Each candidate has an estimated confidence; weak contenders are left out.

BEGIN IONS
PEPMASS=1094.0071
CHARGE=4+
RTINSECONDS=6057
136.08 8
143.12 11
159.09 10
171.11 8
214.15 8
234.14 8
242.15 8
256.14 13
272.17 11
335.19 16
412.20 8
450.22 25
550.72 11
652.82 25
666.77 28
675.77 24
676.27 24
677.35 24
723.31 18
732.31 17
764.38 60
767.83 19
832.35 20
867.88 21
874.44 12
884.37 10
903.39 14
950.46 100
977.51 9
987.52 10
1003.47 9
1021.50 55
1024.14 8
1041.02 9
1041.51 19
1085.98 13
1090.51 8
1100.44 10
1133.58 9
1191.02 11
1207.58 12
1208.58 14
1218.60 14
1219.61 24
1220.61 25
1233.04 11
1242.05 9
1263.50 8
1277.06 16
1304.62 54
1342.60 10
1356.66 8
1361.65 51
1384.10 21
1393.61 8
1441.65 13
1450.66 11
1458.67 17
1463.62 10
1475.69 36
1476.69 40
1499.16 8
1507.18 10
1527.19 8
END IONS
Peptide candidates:
#1 NK[+57.0215]HM[+15.9949]NADTDYSIAEAAFNKGETAMTINGPWAWSNIDTSK (low)
#2 NKH[+57.0215]M[+15.9949]NADTDYSIAEAAFNKGETAMTINGPWAWSNIDTSK (very low)
#3 NKHM[+15.9949]NAD[+57.0215]TDYSIAEAAFNKGETAMTINGPWAWSNIDTSK (very low)
Localization is not certain.
Assigned peaks for the leading candidate:
Imm-Y 136.08
Imm-W 159.09
y(2) 234.14
a(2) 272.17
y(3) 335.19
GPWA internal 412.20
y(4) 450.22
b(9)++ 550.72
y(11)++ 652.82
b(11)-H2O++ 666.77
b(11)++ 675.77
b(11)++ iso1 676.27
y(6) 677.35
b(12)-H2O++ 723.31
b(12)++ 732.31
y(7) 764.38
b(13)++ 767.83
b(14)++ 832.35
b(15)++ 867.88
b(7) 884.37
b(16)++ 903.39
y(8) 950.46
y(9) 1021.50
b(9) 1100.44
b(21)++ 1191.02
y(10) 1207.58
y(10) iso1 1208.58
b(22)-NH3++ 1233.04
b(10) 1263.50
b(23)++ 1277.06
y(11) 1304.62
b(24)++ 1342.60
y(12) 1361.65
b(25)-H2O++ 1384.10
y(13)-NH3 1458.67
b(12) 1463.62
y(13) 1475.69
y(13) iso1 1476.69

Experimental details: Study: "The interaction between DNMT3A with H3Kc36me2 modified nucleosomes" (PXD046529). Derived from Homo sapiens. Cross-linking mass spectrometry of recombinant DNMT3A1 (residues 1-427) bound to H3Kc36me2-modified nucleosomes, to map the interfaces between the methyltransferase and the nucleosome. All runs come from one cross-linked complex and are repeat injections or replicates, with no condition groups. Sample conditions: material: recombinant DNMT3A1 (1-427) in complex with H3Kc36me2 nucleosomes; treatment: EDC/sulfo-NHS cross-linking; extract: gel bands above DNMT3A1 1-427, tryptic digest. Proteins were subjected to digestion with trypsin. For these measurements the instrument was Orbitrap Fusion Lumos.